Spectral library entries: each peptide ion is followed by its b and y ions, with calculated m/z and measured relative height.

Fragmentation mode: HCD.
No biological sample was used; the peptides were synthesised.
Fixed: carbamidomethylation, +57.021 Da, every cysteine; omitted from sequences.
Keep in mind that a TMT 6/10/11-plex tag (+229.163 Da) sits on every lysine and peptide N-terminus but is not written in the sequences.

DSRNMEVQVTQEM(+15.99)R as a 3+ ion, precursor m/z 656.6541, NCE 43
1) mass_to_charge = 175.119 y = 85.4 assignment = y1
2) mass_to_charge = 294.669 y = 30.7 assignment = b3^2+
3) mass_to_charge = 345.197 y = 73.3 assignment = b1
4) mass_to_charge = 351.690 y = 24.0 assignment = b4^2+
5) mass_to_charge = 417.210 y = 10.7 assignment = b5^2+
6) mass_to_charge = 432.229 y = 10.7 assignment = b2
7) mass_to_charge = 481.732 y = 76.0 assignment = b6^2+
8) mass_to_charge = 531.266 y = 33.3 assignment = b7^2+
9) mass_to_charge = 568.274 y = 1.3 assignment = y9^2+
10) mass_to_charge = 579.255 y = 1.3 assignment = y4
11) mass_to_charge = 588.330 y = 4.0 assignment = b3
12) mass_to_charge = 595.295 y = 100.0 assignment = b8^2+
13) mass_to_charge = 644.829 y = 22.7 assignment = b9^2+
14) mass_to_charge = 680.303 y = 2.7 assignment = y5
15) mass_to_charge = 695.353 y = 14.7 assignment = b10^2+
16) mass_to_charge = 702.373 y = 1.3 assignment = b4
17) mass_to_charge = 759.383 y = 10.7 assignment = b11^2+
18) mass_to_charge = 779.372 y = 2.7 assignment = y6
19) mass_to_charge = 823.904 y = 4.0 assignment = b12^2+
20) mass_to_charge = 833.414 y = 1.3 assignment = b5
21) mass_to_charge = 962.456 y = 8.0 assignment = b6
22) mass_to_charge = 1061.525 y = 4.0 assignment = b7
23) mass_to_charge = 1189.583 y = 5.3 assignment = b8

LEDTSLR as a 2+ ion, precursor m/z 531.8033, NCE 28
1) mass_to_charge = 175.119 y = 34.0 assignment = y1
2) mass_to_charge = 288.203 y = 3.0 assignment = y2
3) mass_to_charge = 343.254 y = 7.0 assignment = b1
4) mass_to_charge = 375.235 y = 1.0 assignment = y3
5) mass_to_charge = 472.297 y = 8.0 assignment = b2
6) mass_to_charge = 476.283 y = 100.0 assignment = y4
7) mass_to_charge = 587.324 y = 92.0 assignment = b3
8) mass_to_charge = 591.310 y = 7.0 assignment = y5
9) mass_to_charge = 688.371 y = 4.0 assignment = b4
10) mass_to_charge = 720.352 y = 6.0 assignment = y6
11) mass_to_charge = 775.404 y = 17.0 assignment = b5
12) mass_to_charge = 888.488 y = 14.0 assignment = b6

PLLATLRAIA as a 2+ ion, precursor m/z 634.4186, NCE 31
1) mass_to_charge = 203.139 y = 16.0 assignment = y2
2) mass_to_charge = 440.307 y = 29.0 assignment = b2
3) mass_to_charge = 497.834 y = 66.0 assignment = b7^2+
4) mass_to_charge = 533.353 y = 47.0 assignment = b8^2+
5) mass_to_charge = 553.391 y = 34.0 assignment = b3
6) mass_to_charge = 589.895 y = 100.0 assignment = b9^2+
7) mass_to_charge = 624.428 y = 23.0 assignment = b4
8) mass_to_charge = 644.409 y = 13.0 assignment = y6
9) mass_to_charge = 715.446 y = 30.0 assignment = y7
10) mass_to_charge = 725.476 y = 25.0 assignment = b5
11) mass_to_charge = 828.530 y = 28.0 assignment = y8
12) mass_to_charge = 941.614 y = 14.0 assignment = y9

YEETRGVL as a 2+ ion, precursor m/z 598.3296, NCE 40
1) mass_to_charge = 132.102 y = 20.0 assignment = y1
2) mass_to_charge = 231.170 y = 18.0 assignment = y2
3) mass_to_charge = 393.234 y = 44.0 assignment = b1
4) mass_to_charge = 444.293 y = 13.0 assignment = y4
5) mass_to_charge = 454.737 y = 48.0 assignment = b5^2+
6) mass_to_charge = 483.248 y = 18.0 assignment = b6^2+
7) mass_to_charge = 522.276 y = 70.0 assignment = b2
8) mass_to_charge = 532.782 y = 9.0 assignment = b7^2+
9) mass_to_charge = 545.341 y = 80.0 assignment = y5
10) mass_to_charge = 651.319 y = 100.0 assignment = b3
11) mass_to_charge = 674.383 y = 27.0 assignment = y6
12) mass_to_charge = 752.366 y = 33.0 assignment = b4
13) mass_to_charge = 803.426 y = 24.0 assignment = y7

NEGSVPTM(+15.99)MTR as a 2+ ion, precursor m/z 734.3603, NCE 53
1) mass_to_charge = 175.119 y = 96.0 assignment = y1
2) mass_to_charge = 276.167 y = 18.0 assignment = y2
3) mass_to_charge = 344.213 y = 60.0 assignment = b1
4) mass_to_charge = 407.207 y = 15.0 assignment = y3
5) mass_to_charge = 473.256 y = 39.0 assignment = b2
6) mass_to_charge = 530.277 y = 53.0 assignment = b3
7) mass_to_charge = 617.309 y = 100.0 assignment = b4
8) mass_to_charge = 716.378 y = 26.0 assignment = b5
9) mass_to_charge = 914.478 y = 2.0 assignment = b7